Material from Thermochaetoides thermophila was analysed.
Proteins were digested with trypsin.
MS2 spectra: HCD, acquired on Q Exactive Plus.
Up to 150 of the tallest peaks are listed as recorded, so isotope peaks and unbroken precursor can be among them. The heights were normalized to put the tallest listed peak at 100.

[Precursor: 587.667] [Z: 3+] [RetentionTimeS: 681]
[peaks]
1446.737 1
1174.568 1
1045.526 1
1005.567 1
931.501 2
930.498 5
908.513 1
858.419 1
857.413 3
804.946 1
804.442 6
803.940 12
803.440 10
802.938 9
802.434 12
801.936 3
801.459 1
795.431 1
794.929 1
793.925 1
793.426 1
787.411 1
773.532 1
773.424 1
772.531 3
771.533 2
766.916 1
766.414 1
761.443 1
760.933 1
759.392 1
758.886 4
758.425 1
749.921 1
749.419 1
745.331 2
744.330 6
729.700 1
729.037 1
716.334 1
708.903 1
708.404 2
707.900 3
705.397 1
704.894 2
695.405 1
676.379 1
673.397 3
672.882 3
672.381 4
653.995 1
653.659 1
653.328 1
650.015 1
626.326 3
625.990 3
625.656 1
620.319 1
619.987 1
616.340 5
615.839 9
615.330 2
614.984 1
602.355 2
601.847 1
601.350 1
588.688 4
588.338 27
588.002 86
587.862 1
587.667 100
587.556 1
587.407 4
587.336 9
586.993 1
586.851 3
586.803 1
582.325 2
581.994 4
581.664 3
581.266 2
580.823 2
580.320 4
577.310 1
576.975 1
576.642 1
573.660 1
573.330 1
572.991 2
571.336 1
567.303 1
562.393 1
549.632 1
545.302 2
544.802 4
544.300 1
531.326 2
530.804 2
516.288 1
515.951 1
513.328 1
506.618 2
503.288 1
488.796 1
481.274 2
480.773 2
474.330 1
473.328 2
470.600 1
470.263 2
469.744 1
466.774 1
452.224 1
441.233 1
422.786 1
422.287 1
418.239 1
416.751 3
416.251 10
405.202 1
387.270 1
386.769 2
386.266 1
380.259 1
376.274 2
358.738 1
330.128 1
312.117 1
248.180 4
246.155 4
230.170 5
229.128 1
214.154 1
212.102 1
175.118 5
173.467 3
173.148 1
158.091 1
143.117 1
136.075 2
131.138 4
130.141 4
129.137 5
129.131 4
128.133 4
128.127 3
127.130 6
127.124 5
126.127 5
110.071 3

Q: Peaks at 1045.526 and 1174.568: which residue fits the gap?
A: The residue matching the gap of 129.042 is glutamate (E), residue mass 129.043.

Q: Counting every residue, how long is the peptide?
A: The peptide has 12 residues.

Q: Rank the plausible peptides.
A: [TMT6plex]-K[TMT6plex]EDEQAAIATAR
Est. probability: 99%

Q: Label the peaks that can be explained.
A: 175.118 -> y1, 246.155 -> y2, 418.239 -> y4, 531.326 -> y5, 602.355 -> y6, 673.397 -> y7, 801.459 -> y8, 930.498 -> y9, 1045.526 -> y10, 1174.568 -> y11, 358.738 -> b2++, 416.251 -> b3++, 480.773 -> b4++, 544.802 -> b5++, 580.320 -> b6++, 615.839 -> b7++, 672.381 -> b8++, 707.900 -> b9++, 758.425 -> b10++, 158.091 -> y1-NH3, 229.128 -> y2-NH3, 749.419 -> b10-H2O++, 581.664 -> parent-H2O+++, 581.994 -> parent-NH3+++, 587.667 -> parent+++, 230.170 -> intact tag, 126.127 -> reporter, 127.124 -> reporter, 127.130 -> reporter, 128.127 -> reporter, 128.133 -> reporter, 129.131 -> reporter, 129.137 -> reporter, 130.141 -> reporter, 131.138 -> reporter, 416.751 -> b3++ isotope, 481.274 -> b4++ isotope, 545.302 -> b5++ isotope, 580.823 -> b6++ isotope, 582.325 -> parent-NH3+++ isotope, 588.002 -> parent+++ isotope, 588.338 -> parent+++ 2nd isotope, 616.340 -> b7++ isotope, 672.882 -> b8++ isotope, 708.404 -> b9++ isotope, 708.903 -> b9++ 2nd isotope, 749.921 -> b10-H2O++ isotope, 931.501 -> y9 isotope

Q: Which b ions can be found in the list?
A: b2, b3, b4, b5, b6, b7, b8, b9 and b10.